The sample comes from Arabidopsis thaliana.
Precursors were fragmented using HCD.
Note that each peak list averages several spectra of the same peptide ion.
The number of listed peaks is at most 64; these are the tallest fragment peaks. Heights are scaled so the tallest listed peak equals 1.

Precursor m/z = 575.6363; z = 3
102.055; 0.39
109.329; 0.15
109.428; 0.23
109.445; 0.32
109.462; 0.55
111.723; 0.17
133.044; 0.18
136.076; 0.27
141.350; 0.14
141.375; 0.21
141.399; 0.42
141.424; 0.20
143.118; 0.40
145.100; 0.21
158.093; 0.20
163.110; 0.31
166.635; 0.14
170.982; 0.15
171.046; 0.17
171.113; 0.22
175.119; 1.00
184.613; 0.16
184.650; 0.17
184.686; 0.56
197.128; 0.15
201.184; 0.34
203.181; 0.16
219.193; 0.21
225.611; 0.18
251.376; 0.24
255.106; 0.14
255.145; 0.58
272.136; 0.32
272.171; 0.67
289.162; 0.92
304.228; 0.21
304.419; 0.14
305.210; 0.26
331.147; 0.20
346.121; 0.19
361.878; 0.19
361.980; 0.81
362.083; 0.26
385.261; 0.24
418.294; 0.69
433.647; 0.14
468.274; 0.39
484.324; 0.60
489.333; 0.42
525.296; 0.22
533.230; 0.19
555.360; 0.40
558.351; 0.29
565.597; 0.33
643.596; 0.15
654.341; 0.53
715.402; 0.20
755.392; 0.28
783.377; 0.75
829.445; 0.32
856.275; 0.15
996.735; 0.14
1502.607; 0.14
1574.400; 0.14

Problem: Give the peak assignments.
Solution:
175.119,y1
272.171,y2
385.261,y3
484.324,y4
555.360,y5
715.402,y6
829.445,y7
468.274,b1
525.296,b2
654.341,b3
783.377,b4
158.093,y1-NH3
255.145,y2-NH3
755.392,a4
331.147,int C(cam)AV
346.121,int NC(cam)A
102.055,imm E
133.044,imm C(cam)
136.076,imm Y
305.210,cleaved tag

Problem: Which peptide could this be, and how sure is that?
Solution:
1) (itraq8)-YGEEINC(cam)AVIPR: 99%